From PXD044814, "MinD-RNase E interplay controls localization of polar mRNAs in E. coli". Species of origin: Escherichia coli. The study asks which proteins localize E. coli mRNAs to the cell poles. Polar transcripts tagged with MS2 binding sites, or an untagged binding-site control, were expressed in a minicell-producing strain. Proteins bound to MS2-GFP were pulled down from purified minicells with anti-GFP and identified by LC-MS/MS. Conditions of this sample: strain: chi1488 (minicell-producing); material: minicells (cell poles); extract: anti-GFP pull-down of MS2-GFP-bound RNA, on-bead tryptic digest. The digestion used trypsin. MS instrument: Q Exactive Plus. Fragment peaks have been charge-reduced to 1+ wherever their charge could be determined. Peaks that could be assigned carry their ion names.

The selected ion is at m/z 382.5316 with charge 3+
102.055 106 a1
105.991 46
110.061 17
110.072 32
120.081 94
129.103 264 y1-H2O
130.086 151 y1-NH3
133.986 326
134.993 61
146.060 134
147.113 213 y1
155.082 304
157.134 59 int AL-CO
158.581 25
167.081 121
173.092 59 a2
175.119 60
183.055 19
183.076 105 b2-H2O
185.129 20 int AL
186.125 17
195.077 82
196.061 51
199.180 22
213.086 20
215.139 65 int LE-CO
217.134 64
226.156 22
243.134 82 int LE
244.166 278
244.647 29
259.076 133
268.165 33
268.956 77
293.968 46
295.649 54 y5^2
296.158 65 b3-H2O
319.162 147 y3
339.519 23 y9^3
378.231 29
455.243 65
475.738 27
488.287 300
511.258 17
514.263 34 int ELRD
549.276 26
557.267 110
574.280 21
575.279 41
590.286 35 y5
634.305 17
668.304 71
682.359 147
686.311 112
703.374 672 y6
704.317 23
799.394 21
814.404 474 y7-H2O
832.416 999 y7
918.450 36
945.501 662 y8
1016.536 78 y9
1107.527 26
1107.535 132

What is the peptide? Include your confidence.
EALELRDGDK (prob. 99%)